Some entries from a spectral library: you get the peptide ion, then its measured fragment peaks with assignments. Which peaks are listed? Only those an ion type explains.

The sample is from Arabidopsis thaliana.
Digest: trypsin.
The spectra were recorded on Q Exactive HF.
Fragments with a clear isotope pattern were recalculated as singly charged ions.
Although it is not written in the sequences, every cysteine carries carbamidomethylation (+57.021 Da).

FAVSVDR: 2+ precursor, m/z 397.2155
{60.045, 3%} <imm S>
{72.081, 7%} <imm V>
{88.040, 1%} <imm D>
{112.087, 2%} <imm R-NH3>
{120.081, 100%} <imm F>
{143.118, 10%} <int. AV-CO>
{171.112, 3%} <int. AV>
{175.119, 4%} <y1>
{191.118, 42%} <a2>
{219.113, 27%} <b2>
{290.150, 5%} <y2>
{357.213, 20%} <int. AVSV>
{504.281, 10%} <b5>
{575.318, 22%} <y5>
{646.355, 10%} <y6>
Conf.: fairly confident, 85%

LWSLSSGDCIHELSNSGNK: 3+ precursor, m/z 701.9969
{147.113, 3%} <y1>
{159.092, 15%} <imm W>
{173.128, 7%} <int. SL-CO>
{201.123, 4%} <int. SL>
{256.108, 1%} <int. WS-H2O>
{261.156, 2%} <y2>
{270.145, 5%} <int. SLS-H2O>
{272.176, 30%} <a2>
{274.118, 2%} <int. WS>
{288.156, 2%} <int. SLS>
{300.171, 25%} <b2>
{318.178, 3%} <y3>
{347.120, 2%} <int. SSGD>
{369.192, 8%} <b3-H2O>
{387.203, 9%} <b3>
{405.210, 3%} <y4>
{482.276, 1%} <b4-H2O>
{519.254, 3%} <y5>
{606.283, 8%} <y6>
{719.366, 8%} <y7>
{793.848, 2%} <y15-H2O(2+)>
{848.410, 10%} <y8>
{968.437, 1%} <y9-NH3>
{985.471, 20%} <y9>
{1098.543, 2%} <y10>
{1258.583, 7%} <y11>
{1373.607, 2%} <y12>
{1430.633, 12%} <y13>
{1499.645, 2%} <y14-H2O>
{1517.665, 24%} <y14>
{1587.667, 4%} <y15-NH3>
{1604.696, 63%} <y15>
{1699.762, 3%} <b15>
{1717.782, 24%} <y16>
{1768.784, 3%} <b16-H2O>
{1786.803, 21%} <b16>
{1804.810, 100%} <y17>
{1973.871, 2%} <y18-NH3>
{1990.890, 6%} <y18>
Conf.: confident, 99%